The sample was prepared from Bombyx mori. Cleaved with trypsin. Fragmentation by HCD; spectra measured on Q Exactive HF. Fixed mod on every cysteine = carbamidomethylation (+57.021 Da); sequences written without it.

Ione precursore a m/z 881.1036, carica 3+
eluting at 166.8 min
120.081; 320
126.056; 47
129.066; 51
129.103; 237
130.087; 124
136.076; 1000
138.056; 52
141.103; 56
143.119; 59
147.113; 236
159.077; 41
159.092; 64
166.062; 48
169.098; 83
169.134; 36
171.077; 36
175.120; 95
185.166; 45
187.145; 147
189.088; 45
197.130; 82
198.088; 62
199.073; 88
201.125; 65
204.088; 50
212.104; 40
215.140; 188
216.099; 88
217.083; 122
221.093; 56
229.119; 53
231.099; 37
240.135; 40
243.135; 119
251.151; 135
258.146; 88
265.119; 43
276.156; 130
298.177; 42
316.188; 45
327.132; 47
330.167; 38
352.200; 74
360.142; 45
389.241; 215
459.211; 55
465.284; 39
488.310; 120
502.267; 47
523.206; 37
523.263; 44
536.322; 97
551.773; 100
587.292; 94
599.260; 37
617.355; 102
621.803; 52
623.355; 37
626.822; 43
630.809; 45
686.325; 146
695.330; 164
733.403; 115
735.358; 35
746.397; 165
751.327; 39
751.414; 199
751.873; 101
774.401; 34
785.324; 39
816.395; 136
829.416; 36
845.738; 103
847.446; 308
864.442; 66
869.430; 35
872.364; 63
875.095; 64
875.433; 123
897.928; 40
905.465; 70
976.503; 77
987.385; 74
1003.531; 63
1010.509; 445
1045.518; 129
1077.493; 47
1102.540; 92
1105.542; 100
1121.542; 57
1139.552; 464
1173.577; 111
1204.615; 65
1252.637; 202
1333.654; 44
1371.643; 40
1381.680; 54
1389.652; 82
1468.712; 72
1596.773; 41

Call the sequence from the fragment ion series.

A precursor at m/z 881.1036 with charge 3+ means a neutral mass of 2640.289 Da.

y ladder, starting at 19.018 for water plus a proton, read from the C-terminus:
y1 147.113: +128.095 = K
y2 276.156: +129.043 = E
y3 389.241: +113.085 = L/I
y4 488.310: +99.069 = V
y5 617.355: +129.045 = E
y6 746.397: +129.042 = E
y7 847.446: +101.049 = T
y8 1010.509: +163.063 = Y
y9 1139.552: +129.043 = E
y10 1252.637: +113.085 = L/I
y11 1381.680: +129.043 = E
y12 1468.712: +87.032 = S
y ion 1596.773: +128.061 = possibly Q, or A + G
Step from the final y ion to the whole peptide (MH+): 1044.52 = a gap, not read here

Here is the b series, read from the N-terminus and starting from a proton (1.007):
b2 251.151: +250.144 = possibly H + L/I
b3 352.200: +101.049 = T
b4 465.284: +113.084 = L/I
b5 536.322: +71.038 = A
b6 623.355: +87.033 = S
b7 751.414: +128.059 = Q
b9 1045.518: +294.104 = possibly F + M(+15.99), or M + Y
b10 1102.540: +57.022 = G
b11 1173.577: +71.037 = A
b13 1389.652: +216.075 = possibly D + T, or E + S

Result: (250.144 Da)TLASQ(294.104 Da)GASELEYTEEVLEK, incomplete where a mass is shown. Any L could be I.

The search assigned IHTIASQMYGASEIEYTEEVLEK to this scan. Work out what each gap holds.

Gap 250.144 -> IH (250.143)
Gap 294.104 -> MY (294.104)
Its calculated mass is 2640.263 Da, and the precursor gives 2640.289.

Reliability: 0.99
Interpreted peaks: y1 = 147.113, y2 = 276.156, y3 = 389.241, y4 = 488.310, y5 = 617.355, y6 = 746.397, y7 = 847.446, y8 = 1010.509, y9 = 1139.552, y10 = 1252.637, y10^2+ = 626.822, y11 = 1381.680, y12 = 1468.712, y14 = 1596.773, b2 = 251.151, b3 = 352.200, b4 = 465.284, b5 = 536.322, b6 = 623.355, b7 = 751.414, b9 = 1045.518, b9^2+ = 523.263, b10 = 1102.540, b10^2+ = 551.773, b11 = 1173.577, b11^2+ = 587.292, b12^2+ = 630.809, b13 = 1389.652, b13^2+ = 695.330, b14^2+ = 751.873, b15^2+ = 816.395, b16^2+ = 897.928, b19^2+ = 1077.493, y1-H2O = 129.103, y1-NH3 = 130.087, y2-H2O = 258.146, y9-H2O = 1121.542, b7-H2O = 733.403, b8-H2O = 864.442, b12-H2O^2+ = 621.803, b13-H2O = 1371.643, b13-H2O^2+ = 686.325, parent-H2O^3+ = 875.095, internal GA = 129.066, internal AS = 159.077, internal TI-CO = 187.145, internal SE-CO = 189.088, internal TI-H2O = 197.130, internal SQ-H2O = 198.088, internal SE-H2O = 199.073, internal EV-CO = 201.125, internal TI = 215.140, internal SQ = 216.099, internal SE = 217.083, internal YG = 221.093, internal EV = 229.119, internal TE = 231.099, internal EI = 243.135, internal YT = 265.119, internal SEI = 330.167, internal TEE = 360.142, internal SEIE = 459.211, internal EYTE = 523.206, immonium Y = 136.076, parent-H2O^3+ 13C = 875.433